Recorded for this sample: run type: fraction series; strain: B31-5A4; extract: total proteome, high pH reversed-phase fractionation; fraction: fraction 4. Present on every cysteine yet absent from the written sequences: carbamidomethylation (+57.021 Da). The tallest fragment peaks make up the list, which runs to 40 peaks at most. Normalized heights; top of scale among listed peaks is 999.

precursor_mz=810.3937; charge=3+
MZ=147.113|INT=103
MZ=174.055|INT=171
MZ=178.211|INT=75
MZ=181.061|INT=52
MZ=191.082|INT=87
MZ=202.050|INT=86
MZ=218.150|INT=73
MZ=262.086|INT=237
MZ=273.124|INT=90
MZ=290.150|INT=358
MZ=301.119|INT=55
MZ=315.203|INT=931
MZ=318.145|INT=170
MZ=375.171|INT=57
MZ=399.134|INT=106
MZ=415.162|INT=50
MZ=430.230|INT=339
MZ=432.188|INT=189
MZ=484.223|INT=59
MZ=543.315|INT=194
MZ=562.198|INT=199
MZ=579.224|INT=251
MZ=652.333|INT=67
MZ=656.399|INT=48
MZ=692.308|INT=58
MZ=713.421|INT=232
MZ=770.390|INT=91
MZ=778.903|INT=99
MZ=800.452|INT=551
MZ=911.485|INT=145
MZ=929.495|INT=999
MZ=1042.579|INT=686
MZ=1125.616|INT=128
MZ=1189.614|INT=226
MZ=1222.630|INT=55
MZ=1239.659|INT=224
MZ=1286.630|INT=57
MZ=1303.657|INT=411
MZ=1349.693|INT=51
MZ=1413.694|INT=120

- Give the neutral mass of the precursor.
  Result 2428.159 Da; calc: (m/z − 1.00728) × 3.

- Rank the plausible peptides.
  - (ac)-FDASSFKW(ox)VNM(ox)IESGIIDPAK (99%)

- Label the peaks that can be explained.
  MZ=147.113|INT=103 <y1+>
MZ=174.055|INT=171 <unassigned>
MZ=178.211|INT=75 <unassigned>
MZ=181.061|INT=52 <unassigned>
MZ=191.082|INT=87 <unassigned>
MZ=202.050|INT=86 <unassigned>
MZ=218.150|INT=73 <y2+>
MZ=262.086|INT=237 <int. NM(ox)>
MZ=273.124|INT=90 <unassigned>
MZ=290.150|INT=358 <unassigned>
MZ=301.119|INT=55 <unassigned>
MZ=315.203|INT=931 <y3+>
MZ=318.145|INT=170 <unassigned>
MZ=375.171|INT=57 <int. NM(ox)I>
MZ=399.134|INT=106 <unassigned>
MZ=415.162|INT=50 <unassigned>
MZ=430.230|INT=339 <y4+>
MZ=432.188|INT=189 <unassigned>
MZ=484.223|INT=59 <unassigned>
MZ=543.315|INT=194 <y5+>
MZ=562.198|INT=199 <unassigned>
MZ=579.224|INT=251 <unassigned>
MZ=652.333|INT=67 <y12++>
MZ=656.399|INT=48 <y6+>
MZ=692.308|INT=58 <unassigned>
MZ=713.421|INT=232 <y7+>
MZ=770.390|INT=91 <unassigned>
MZ=778.903|INT=99 <unassigned>
MZ=800.452|INT=551 <y8+>
MZ=911.485|INT=145 <y9-H2O+>
MZ=929.495|INT=999 <y9+>
MZ=1042.579|INT=686 <y10+>
MZ=1125.616|INT=128 <y11-CH4SO+>
MZ=1189.614|INT=226 <y11+>
MZ=1222.630|INT=55 <unassigned>
MZ=1239.659|INT=224 <y12-CH4SO+>
MZ=1286.630|INT=57 <y12-NH3+>
MZ=1303.657|INT=411 <y12+>
MZ=1349.693|INT=51 <unassigned>
MZ=1413.694|INT=120 <unassigned>

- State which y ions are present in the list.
  y1, y2, y3, y4, y5, y6, y7, y8, y9, y10, y11 and y12.

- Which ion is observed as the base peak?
  Peak at m/z 929.495, assigned y9+: the last 9 residues (ESGIIDPAK), charge 1+.